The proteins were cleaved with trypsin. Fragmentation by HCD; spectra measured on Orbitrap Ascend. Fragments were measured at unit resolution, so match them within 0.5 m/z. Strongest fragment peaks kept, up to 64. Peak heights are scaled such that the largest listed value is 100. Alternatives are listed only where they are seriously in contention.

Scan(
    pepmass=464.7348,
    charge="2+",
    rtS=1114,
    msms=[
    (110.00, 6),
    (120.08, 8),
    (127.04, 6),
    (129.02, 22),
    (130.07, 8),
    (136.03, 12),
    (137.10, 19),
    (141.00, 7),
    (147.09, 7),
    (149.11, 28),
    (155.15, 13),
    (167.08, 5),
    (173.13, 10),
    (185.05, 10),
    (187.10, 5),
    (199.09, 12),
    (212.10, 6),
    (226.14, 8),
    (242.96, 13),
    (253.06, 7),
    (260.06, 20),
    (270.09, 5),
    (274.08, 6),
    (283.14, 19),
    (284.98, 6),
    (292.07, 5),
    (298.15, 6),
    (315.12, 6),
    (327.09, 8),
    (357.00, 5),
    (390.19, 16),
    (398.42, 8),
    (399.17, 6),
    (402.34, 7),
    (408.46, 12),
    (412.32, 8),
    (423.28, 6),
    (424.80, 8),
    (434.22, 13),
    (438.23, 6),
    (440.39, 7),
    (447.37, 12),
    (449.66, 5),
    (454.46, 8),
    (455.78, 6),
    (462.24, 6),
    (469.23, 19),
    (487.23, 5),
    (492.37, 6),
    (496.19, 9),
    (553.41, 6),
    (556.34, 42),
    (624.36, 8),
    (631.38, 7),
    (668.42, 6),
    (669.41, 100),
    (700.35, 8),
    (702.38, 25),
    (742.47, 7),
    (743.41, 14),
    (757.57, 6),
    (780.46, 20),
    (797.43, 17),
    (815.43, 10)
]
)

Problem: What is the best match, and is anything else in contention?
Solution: MQLSGEGAK(+8.01), very high

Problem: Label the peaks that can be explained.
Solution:
155.15: y1+
226.14: y2+
283.14: y3+
412.32: y4+
469.23: y5+
556.34: y6+
669.41: y7+
797.43: y8+
260.06: b2+
137.10: y1-H2O+
780.46: y8-NH3+
455.78: precursor-H2O++

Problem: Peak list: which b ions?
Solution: b2.